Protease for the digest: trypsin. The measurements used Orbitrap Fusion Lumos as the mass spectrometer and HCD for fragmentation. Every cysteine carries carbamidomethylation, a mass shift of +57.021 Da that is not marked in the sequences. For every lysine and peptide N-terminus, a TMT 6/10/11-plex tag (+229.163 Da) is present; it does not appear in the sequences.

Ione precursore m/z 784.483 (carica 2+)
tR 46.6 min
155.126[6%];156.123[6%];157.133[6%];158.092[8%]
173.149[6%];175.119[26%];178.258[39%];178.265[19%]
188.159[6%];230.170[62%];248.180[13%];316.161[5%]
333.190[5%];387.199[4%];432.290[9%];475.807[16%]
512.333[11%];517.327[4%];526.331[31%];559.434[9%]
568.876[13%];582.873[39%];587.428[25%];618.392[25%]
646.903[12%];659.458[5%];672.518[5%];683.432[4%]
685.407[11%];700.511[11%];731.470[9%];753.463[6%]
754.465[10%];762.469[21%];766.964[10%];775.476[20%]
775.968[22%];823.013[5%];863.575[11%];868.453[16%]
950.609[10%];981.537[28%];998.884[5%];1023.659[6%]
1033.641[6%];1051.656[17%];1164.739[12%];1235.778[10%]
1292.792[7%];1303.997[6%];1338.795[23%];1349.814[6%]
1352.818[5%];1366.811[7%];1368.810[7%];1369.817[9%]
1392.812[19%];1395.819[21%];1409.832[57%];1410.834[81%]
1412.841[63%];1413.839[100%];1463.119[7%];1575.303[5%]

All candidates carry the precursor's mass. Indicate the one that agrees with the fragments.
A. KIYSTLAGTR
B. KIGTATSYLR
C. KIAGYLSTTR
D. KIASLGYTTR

The answer is KIYSTLAGTR, option A. Match counts for b and y ions: 16 for A, 5 for B, 7 for C and 7 for D.

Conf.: 0.99
Ion assignments:
- 158.092: y1-NH3+
- 175.119: y1+
- 230.170: whole tag
- 316.161: y3-NH3+
- 333.190: y3+
- 387.199: y4-NH3+
- 517.327: b5-H2O++
- 526.331: b5++
- 559.434: a1+
- 582.873: b6++
- 587.428: b1+
- 618.392: b7++
- 646.903: b8++
- 672.518: a2+
- 700.511: b2+
- 775.476: precursor-H2O++
- 775.968: precursor-NH3++
- 863.575: b3+
- 868.453: y8+
- 950.609: b4+
- 981.537: y9+
- 1023.659: a5+
- 1033.641: b5-H2O+
- 1051.656: b5+
- 1164.739: b6+
- 1235.778: b7+
- 1292.792: b8+